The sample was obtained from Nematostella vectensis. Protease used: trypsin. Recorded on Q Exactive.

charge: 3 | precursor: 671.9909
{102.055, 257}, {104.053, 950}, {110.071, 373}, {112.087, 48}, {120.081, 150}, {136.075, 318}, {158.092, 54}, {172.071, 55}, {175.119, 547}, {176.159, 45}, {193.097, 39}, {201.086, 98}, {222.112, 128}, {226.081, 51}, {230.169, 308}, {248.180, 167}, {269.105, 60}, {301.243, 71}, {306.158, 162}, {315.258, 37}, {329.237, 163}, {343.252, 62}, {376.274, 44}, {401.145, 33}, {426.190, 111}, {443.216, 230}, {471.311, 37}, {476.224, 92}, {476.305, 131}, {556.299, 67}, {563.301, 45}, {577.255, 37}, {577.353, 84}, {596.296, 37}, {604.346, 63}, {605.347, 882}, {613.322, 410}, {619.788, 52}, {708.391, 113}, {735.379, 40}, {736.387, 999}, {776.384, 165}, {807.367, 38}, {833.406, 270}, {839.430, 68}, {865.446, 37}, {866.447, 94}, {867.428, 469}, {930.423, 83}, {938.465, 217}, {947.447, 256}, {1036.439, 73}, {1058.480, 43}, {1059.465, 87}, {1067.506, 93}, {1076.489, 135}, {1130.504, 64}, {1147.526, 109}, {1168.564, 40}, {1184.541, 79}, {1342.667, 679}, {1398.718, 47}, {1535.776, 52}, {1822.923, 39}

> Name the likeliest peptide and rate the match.
[TMT6plex]-VFEMMAENGYGIHMR (prob. 99%)

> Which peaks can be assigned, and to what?
102.055: imm(E)
104.053: imm(M)
110.071: imm(H)
112.087: imm(R-NH3)
120.081: imm(F)
136.075: imm(Y)
158.092: y1-NH3
172.071: int NG
175.119: y1
201.086: int AE
222.112: y3++
230.169: whole tag
269.105: int HM
301.243: a1
306.158: y2
329.237: b1
426.190: y3-NH3
443.216: y3
476.305: b2
556.299: y4
577.353: a3
596.296: y5-NH3
605.347: b3
613.322: y5
708.391: a4
736.387: b4
776.384: y6
833.406: y7
839.430: a5
867.428: b5
930.423: y8-NH3
938.465: b6
947.447: y8
1058.480: y9-H2O
1059.465: y9-NH3
1067.506: b7
1076.489: y9
1130.504: y10-NH3
1147.526: y10

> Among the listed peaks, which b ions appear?
b1, b2, b3, b4, b5, b6 and b7.

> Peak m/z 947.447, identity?
m/z 947.447 corresponds to y8, i.e. the last 8 residues (NGYGIHMR), charge 1+.

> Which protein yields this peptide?
Pentatricopeptide repeat-containing protein (NEMVEDRAFT_v1g245296, A7SHF8), residues 216 to 230.

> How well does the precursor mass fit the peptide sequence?
The error is +1.7 ppm, given a calculated m/z of 671.9897.